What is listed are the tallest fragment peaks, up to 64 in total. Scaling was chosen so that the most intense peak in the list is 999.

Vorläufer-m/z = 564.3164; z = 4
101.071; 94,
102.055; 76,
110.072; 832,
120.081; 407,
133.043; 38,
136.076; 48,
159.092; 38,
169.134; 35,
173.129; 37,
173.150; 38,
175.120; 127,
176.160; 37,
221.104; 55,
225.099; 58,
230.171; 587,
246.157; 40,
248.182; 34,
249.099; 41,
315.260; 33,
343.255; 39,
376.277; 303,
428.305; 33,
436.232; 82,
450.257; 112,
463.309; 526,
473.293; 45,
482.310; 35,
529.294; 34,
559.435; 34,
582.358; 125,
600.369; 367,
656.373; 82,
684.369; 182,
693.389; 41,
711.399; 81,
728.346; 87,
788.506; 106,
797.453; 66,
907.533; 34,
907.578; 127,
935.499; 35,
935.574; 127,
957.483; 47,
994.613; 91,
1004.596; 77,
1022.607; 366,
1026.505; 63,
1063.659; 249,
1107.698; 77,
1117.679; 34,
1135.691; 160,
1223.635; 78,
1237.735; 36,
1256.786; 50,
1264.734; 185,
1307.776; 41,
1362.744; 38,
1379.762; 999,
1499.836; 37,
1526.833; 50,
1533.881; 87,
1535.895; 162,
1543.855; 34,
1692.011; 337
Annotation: 376.277 y1 +K[TMT6plex]; 463.309 y2 +S; 600.369 y3 +H; 788.506 b3 +[TMT6plex]-K[TMT6plex]SN; 935.574 b4 +F; 1022.607 b5 +S; 1135.691 b6 +L; 1264.734 b7 +E; 1379.762 b8 +D; 1526.833 b9 +F; 582.358 y3-H2O; 711.399 y4-NH3; 1004.596 b5-H2O; 1117.679 b6-H2O; 1362.744 b8-NH3; 559.435 a1; 907.578 a4; 994.613 a5; 1107.698 a6; 225.099 HS internal; 101.071 Imm-Q; 102.055 Imm-E; 110.072 Imm-H; 120.081 Imm-F; 230.171 intact tag
Top hit: [TMT6plex]-K[TMT6plex]SNFSLEDFQHSK[TMT6plex] - very strong, 99%
Modifications: a TMT 6/10/11-plex tag on the N-terminus, a TMT 6/10/11-plex tag on K1 and a TMT 6/10/11-plex tag on K13
Mass error: +0.1 ppm
Share of listed intensity explained: 68%
Taxon: Homo sapiens
Measured neutral mass: 2253.236 Da
Order taken from the database: K1-N3

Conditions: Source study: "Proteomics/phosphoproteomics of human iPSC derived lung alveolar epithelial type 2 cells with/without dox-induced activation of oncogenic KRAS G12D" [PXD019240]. Sample origin: Homo sapiens. Sample details: strain: iPSC line with NKX2-1 GFP and SFTPC tdTomato reporters; material: iPSC-derived alveolar epithelial type 2 cells; genotype: doxycycline-inducible KRAS G12D in AAVS1; extract: whole proteome; tmt mix: doxycycline vs vehicle. Cleaved with trypsin. MS instrument: Q Exactive HF-X. Fragment m/z values are singly charged equivalents where a charge could be assigned, and as recorded otherwise.